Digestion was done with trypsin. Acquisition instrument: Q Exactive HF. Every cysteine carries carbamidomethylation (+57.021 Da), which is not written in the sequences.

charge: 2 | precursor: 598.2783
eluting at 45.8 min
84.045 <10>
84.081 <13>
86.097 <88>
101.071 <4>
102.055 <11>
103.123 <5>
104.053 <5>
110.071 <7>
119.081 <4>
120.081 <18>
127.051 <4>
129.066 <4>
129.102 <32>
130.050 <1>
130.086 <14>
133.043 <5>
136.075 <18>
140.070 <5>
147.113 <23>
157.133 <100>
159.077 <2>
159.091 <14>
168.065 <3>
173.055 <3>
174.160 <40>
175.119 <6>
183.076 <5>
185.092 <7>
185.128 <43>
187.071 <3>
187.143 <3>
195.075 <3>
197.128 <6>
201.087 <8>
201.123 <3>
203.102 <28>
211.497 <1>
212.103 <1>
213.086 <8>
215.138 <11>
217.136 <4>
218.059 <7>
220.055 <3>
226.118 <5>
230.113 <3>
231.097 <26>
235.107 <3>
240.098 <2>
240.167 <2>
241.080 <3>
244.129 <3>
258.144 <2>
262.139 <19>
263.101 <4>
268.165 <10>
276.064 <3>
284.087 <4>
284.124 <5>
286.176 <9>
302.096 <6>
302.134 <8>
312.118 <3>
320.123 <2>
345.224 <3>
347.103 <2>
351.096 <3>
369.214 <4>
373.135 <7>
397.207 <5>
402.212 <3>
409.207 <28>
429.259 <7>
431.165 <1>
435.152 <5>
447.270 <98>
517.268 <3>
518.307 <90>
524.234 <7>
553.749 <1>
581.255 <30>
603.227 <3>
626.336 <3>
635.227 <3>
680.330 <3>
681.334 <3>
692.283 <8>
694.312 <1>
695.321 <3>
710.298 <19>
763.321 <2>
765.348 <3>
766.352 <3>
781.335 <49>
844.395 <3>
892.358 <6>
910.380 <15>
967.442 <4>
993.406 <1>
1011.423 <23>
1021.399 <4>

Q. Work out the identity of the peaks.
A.
y(1) +K: 147.113
y(2) +D: 262.139
y(3) +F: 409.207
y(4) +D: 524.234
y(5) +G: 581.255
y(6) +E: 710.298
y(7) +A: 781.335
y(8) +E: 910.380
y(9) +T: 1011.423
b(2) +AL: 185.128
b(3) +T: 286.176
y(1)-H2O: 129.102
y(1)-NH3: 130.086
y(2)-H2O: 244.129
y(6)-H2O: 692.283
y(7)-H2O: 763.321
y(8)-H2O: 892.358
y(9)-H2O: 993.406
y(10)-H2O(2+): 553.749
b(3)-H2O: 268.165
b(4)-H2O: 397.207
a(2): 157.133
internal EG-CO: 159.077
internal GD: 173.055
internal EA-H2O: 183.076
internal EG: 187.071
internal LT-CO: 187.143
internal LT-H2O: 197.128
internal EA: 201.087
internal TE-CO: 203.102
internal TE-H2O: 213.086
internal LT: 215.138
internal TE: 231.097
internal DF-CO: 235.107
internal DF: 263.101
internal EGD-H2O: 284.087
internal TEA-H2O: 284.124
internal EGD: 302.096
internal TEA: 302.134
internal GDF: 320.123
internal AEGD: 373.135
internal GDFD: 435.152
immonium E-H2O: 84.045
immonium K-NH3: 84.081
immonium L/I: 86.097
immonium E: 102.055
immonium F: 120.081

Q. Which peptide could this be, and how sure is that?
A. ALTEAEGDFDK - confident

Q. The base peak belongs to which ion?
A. Identity of m/z 157.133: a(2) - the first 2 residues (AL), charge 1+, minus CO.

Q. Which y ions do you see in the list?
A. y1, y2, y3, y4, y5, y6, y7, y8 and y9.